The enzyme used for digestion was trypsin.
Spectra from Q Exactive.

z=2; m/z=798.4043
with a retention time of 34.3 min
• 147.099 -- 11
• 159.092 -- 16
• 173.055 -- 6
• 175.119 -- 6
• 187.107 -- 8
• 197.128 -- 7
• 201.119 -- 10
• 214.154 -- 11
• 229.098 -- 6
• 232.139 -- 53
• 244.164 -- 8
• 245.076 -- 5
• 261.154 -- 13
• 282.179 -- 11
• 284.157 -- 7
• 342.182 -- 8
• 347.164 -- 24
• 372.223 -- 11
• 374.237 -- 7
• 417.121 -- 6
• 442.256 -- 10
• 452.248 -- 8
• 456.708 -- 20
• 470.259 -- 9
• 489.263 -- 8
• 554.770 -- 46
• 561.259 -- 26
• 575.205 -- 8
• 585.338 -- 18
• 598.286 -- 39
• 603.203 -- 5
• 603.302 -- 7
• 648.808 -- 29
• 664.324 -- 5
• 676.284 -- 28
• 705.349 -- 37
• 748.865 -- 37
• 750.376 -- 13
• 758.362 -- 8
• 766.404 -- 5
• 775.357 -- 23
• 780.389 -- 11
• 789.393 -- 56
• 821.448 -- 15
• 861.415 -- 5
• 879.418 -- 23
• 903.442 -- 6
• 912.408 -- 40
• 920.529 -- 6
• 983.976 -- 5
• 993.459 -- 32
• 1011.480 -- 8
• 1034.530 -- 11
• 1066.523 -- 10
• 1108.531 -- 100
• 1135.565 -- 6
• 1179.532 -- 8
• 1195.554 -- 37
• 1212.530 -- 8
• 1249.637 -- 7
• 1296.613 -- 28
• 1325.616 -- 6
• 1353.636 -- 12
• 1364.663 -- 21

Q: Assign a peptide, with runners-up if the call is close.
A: VSLTSPVHVDVDDGR
Certainty: very strong, 99%
Not ruled out: nothing close

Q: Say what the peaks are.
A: 175.12 y1, 232.14 y2, 347.16 y3, 561.26 y5, 676.28 y6, 775.36 y7, 912.41 y8, 456.71 y8++, 1011.48 y9, 1108.53 y10, 554.77 y10++, 1195.55 y11, 598.29 y11++, 1296.61 y12, 648.81 y12++, 705.35 y13++, 748.87 y14++, 187.11 b2, 821.45 b8, 1249.64 b12, 1364.66 b13, 993.46 y9-H2O, 282.18 b3-H2O, 470.26 b5-H2O, 789.39 p-H2O++, 173.06 int. DG, 197.13 int. PV, 284.16 int. SPV

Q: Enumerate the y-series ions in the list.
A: y1, y2, y3, y5, y6, y7, y8, y9, y10, y11, y12, y13 and y14.